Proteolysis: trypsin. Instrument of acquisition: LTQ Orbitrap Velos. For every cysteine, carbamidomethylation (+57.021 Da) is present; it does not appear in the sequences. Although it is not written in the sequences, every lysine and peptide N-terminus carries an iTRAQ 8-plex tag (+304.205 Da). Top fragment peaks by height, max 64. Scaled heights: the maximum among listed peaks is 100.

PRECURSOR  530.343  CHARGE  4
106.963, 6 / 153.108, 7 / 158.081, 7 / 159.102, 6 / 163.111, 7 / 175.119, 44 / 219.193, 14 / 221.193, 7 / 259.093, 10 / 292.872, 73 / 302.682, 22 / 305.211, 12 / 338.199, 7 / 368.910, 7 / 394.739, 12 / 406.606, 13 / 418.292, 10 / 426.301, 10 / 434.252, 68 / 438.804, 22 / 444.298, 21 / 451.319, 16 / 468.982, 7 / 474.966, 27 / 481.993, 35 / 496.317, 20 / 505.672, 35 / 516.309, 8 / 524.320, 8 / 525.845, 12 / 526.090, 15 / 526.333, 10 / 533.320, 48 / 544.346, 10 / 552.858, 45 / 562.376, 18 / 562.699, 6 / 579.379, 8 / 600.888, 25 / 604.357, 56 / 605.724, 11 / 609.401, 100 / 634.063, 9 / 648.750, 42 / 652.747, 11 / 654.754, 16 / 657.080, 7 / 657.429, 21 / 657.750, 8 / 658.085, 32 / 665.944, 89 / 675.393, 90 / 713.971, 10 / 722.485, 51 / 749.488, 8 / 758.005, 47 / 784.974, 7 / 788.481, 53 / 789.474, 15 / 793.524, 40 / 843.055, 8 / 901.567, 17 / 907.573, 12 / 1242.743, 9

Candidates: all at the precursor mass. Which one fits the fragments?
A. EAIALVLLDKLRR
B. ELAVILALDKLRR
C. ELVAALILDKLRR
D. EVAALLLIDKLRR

D, which is EVAALLLIDKLRR. In terms of matched b and y ions, the counts are 15 for A, 12 for B, 17 for C and 25 for D.

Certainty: 99%
Labelled peaks:
| m/z | ion |
|---|---|
| 175.119 | y1 |
| 292.872 | y4+++ |
| 305.211 | cleaved tag |
| 368.910 | y6+++ |
| 406.606 | y7+++ |
| 434.252 | b1 |
| 438.804 | y4++ |
| 444.298 | y3 |
| 481.993 | y9+++ |
| 496.317 | y5++ |
| 505.672 | y10+++ |
| 525.845 | precursor-H2O++++ |
| 526.090 | precursor-NH3++++ |
| 533.320 | b2 |
| 544.346 | y6-NH3++ |
| 552.858 | y6++ |
| 562.376 | y12+++ |
| 600.888 | y7-NH3++ |
| 604.357 | b3 |
| 609.401 | y7++ |
| 648.750 | b12+++ |
| 657.429 | y8-NH3++ |
| 665.944 | y8++ |
| 675.393 | b4 |
| 713.971 | y9-NH3++ |
| 722.485 | y9++ |
| 749.488 | y10-NH3++ |
| 758.005 | y10++ |
| 788.481 | b5 |
| 793.524 | y11++ |
| 843.055 | y12++ |
| 901.567 | b6 |
| 1242.743 | b9 |